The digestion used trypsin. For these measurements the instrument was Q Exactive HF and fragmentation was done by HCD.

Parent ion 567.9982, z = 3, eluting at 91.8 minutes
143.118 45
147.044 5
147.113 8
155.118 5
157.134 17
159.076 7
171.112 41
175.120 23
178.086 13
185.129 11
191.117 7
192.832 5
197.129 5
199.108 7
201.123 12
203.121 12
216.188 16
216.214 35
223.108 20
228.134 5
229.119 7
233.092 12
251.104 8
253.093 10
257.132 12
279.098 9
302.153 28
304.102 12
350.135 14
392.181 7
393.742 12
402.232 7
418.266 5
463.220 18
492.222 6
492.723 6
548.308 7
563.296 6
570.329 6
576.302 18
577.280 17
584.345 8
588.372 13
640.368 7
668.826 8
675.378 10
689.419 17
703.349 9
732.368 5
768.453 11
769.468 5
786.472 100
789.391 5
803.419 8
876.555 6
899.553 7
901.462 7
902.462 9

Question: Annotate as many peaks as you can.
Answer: [(147.113, "y1"), (418.266, "y4"), (588.372, "y6"), (689.419, "y7"), (786.472, "y8"), (393.742, "y8++"), (899.553, "y9"), (185.129, "b2"), (463.220, "b4"), (576.302, "b5"), (675.378, "b6"), (201.123, "y4-NH3++"), (157.134, "a2"), (548.308, "a5"), (350.135, "int AYD"), (392.181, "int YDI")]

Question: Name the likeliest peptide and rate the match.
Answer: {"LAYDIVQLPTGLTGIK": "99%"}

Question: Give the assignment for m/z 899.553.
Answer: m/z 899.553: y9, the last 9 residues (LPTGLTGIK), charge 1+.

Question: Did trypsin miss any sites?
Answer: No, none.

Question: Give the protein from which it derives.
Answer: Heat shock 70 kDa protein 4 (HSPA4, E1BBY7), residues 87 to 102.